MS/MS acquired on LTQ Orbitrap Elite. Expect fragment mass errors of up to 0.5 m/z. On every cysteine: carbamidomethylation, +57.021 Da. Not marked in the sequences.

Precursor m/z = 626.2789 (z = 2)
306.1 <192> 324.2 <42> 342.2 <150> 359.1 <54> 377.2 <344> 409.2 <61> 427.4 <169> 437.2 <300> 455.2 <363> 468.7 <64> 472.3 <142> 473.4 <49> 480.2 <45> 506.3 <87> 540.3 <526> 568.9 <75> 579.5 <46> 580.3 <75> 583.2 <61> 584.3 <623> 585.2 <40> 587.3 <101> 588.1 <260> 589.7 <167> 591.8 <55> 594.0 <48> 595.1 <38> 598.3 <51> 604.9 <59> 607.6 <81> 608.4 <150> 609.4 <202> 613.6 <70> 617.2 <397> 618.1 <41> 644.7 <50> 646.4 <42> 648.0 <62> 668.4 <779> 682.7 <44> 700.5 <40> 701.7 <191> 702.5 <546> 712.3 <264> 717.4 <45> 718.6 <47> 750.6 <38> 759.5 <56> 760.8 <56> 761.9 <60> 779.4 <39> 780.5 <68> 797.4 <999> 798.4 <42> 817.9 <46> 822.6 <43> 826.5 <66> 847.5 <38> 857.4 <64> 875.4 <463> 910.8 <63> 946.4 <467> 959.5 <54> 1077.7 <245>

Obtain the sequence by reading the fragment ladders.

Since the precursor at m/z 626.2789 has charge 2+, its neutral mass is 1250.543 Da.

y series, read from the C-terminus, starting from water plus a proton (19.018):
y2 306.1: +287.1 = a gap consistent with M + R, or T + W
y3 377.2: +71.1 = A
y4 540.3: +163.1 = Y
y5 668.4: +128.1 = K/Q
y6 797.4: +129.0 = E
What is left from the last y ion to MH+: 454.2 = an open gap

b fragments, read from the N-terminus, starting with one proton (1.007):
b(n) 342.2: +341.2 = an open gap
b(n) 455.2: +113.0 = L/I
b(n) 584.3: +129.1 = E
b(n) 712.3: +128.0 = K/Q
b(n) 875.4: +163.1 = Y
b(n) 946.4: +71.0 = A
b(n) 1077.7: +131.3 = M
From: last b ion; to: whole peptide (MH+ - H2O); difference: 155.8 = R

Combined: <gap 341.2>LE(K/Q)YAMR. These steps give only the mass of each gap. Each L may be isoleucine.

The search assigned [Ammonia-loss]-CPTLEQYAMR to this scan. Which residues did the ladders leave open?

- [Ammonia-loss]-C[Carbamidomethyl]PT: calculated 341.105, observed 341.2
Total: 1250.542 Da calculated, 1250.543 Da from the precursor.

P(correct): 99%
Peak labels: 797.4 = y6, 668.4 = y5, 584.3 = b5, 540.3 = y4, 946.4 = b8, 875.4 = b7, 617.2 = prec-H2O^2+, 455.2 = b4, 377.2 = y3, 437.2 = b4-H2O, 712.3 = b6, 1077.7 = b9, 306.1 = y2, 342.2 = b3, 506.3 = y8^2+, 857.4 = b7-H2O, 359.1 = y3-H2O, 798.4 = y6 isotope, 324.2 = b3-H2O, 585.2 = b5 isotope, 779.4 = y6-H2O